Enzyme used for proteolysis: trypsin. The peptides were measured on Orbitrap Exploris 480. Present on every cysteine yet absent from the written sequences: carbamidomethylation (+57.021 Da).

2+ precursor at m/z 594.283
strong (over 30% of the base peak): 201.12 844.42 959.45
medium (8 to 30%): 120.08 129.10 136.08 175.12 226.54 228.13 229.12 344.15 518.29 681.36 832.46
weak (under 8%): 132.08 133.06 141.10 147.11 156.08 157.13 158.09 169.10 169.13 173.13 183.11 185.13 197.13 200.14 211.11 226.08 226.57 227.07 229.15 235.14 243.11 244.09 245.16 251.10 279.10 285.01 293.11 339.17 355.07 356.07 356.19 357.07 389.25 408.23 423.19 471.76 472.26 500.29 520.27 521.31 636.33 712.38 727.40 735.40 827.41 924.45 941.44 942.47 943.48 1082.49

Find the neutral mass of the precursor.
Taking the proton mass 1.00728 off the m/z and then multiplying by 2 gives 1186.551 Da.

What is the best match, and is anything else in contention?
DLDYYETLR
Probability: 99%

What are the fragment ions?
  136.08 Imm-Y
  158.09 y1-NH3
  175.12 y1
  201.12 a2
  211.11 b2-H2O
  229.12 b2
  251.10 internal DY-CO
  279.10 internal DY
  293.11 internal YE
  344.15 b3
  389.25 y3
  518.29 y4
  681.36 y5
  844.42 y6
  941.44 y7-H2O
  959.45 y7

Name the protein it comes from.
DNA replication and repair protein RecF (recF, A0ABX5QS01), residues 152 to 160.

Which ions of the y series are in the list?
y1, y3, y4, y5, y6 and y7.

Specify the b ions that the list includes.
b2 and b3.